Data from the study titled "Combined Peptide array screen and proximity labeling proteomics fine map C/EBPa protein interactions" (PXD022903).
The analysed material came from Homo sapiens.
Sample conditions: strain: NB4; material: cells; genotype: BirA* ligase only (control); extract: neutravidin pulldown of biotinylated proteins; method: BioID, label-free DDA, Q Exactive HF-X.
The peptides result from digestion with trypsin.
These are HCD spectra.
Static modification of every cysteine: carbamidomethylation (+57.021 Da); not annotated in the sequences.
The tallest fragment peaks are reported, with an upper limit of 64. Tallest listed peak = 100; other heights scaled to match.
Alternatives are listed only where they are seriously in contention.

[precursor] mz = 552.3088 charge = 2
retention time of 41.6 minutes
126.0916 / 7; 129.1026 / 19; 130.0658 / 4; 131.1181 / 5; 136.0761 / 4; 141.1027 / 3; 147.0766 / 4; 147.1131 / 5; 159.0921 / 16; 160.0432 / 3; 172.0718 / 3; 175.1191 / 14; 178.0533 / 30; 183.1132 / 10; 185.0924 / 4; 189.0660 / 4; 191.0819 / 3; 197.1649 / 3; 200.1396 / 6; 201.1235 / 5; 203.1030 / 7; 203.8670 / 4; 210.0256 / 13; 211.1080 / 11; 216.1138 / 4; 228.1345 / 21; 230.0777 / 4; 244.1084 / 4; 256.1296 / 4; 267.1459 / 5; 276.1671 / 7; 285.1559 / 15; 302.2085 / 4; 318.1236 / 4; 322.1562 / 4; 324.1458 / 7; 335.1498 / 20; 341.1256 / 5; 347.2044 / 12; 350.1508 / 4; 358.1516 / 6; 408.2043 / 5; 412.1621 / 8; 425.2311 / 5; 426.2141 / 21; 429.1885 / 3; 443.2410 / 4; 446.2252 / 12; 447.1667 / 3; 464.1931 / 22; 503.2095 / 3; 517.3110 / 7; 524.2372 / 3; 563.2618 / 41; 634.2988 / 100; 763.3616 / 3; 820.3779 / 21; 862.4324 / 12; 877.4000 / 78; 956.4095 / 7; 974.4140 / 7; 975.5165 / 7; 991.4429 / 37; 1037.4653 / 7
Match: KLVW(+31.99)VPSDK [40%]
Precursor neutral mass: 1102.603 Da
Peak labels: [(147.1131, "y1"), (446.2252, "y4"), (763.3616, "y6"), (862.4324, "y7"), (975.5165, "y8"), (129.1026, "y1-H2O"), (159.0921, "imm. W")]